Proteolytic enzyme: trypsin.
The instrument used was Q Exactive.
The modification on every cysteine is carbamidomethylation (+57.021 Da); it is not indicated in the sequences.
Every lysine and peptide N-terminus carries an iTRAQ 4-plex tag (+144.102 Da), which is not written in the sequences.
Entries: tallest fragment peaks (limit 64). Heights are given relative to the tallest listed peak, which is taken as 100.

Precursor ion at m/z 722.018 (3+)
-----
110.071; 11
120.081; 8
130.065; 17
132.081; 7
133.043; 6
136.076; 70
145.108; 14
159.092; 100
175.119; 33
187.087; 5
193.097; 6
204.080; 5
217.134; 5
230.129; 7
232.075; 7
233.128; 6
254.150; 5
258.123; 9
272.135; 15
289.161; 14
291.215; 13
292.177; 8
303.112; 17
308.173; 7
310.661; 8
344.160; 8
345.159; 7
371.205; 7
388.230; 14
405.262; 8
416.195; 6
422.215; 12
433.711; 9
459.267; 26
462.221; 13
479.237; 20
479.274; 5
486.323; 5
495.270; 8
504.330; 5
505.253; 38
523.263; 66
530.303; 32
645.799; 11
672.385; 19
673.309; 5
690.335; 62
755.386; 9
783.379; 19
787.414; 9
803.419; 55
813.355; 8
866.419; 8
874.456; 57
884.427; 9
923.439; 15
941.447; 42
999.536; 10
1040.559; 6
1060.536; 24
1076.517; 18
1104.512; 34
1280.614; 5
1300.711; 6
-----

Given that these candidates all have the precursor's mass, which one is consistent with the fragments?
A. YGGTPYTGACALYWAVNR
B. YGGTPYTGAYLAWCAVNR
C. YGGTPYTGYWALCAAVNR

YGGTPYTGYWALCAAVNR, choice C. Matched ions (b and y): 11 for A, 11 for B and 17 for C.

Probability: 99%
Fragment ions:
175.119,y1+
289.161,y2+
388.230,y3+
459.267,y4+
530.303,y5+
690.335,y6+
803.419,y7+
874.456,y8+
1060.536,y9+
1280.614,y11+
308.173,b1+
422.215,b3+
523.263,b4+
783.379,b6+
884.427,b7+
941.447,b8+
1104.512,b9+
272.135,y2-NH3+
371.205,y3-NH3+
673.309,y6-NH3+
505.253,b4-H2O+
866.419,b7-H2O+
923.439,b8-H2O+
495.270,a4+
755.386,a6+
1076.517,a9+
204.080,internal-CA-CO
230.129,internal-WA-CO
232.075,internal-CA
258.123,internal-WA
303.112,internal-CAA
345.159,internal-ALC
416.195,internal-ALCA
133.043,Imm-C(cam)
136.076,Imm-Y
159.092,Imm-W
145.108,whole tag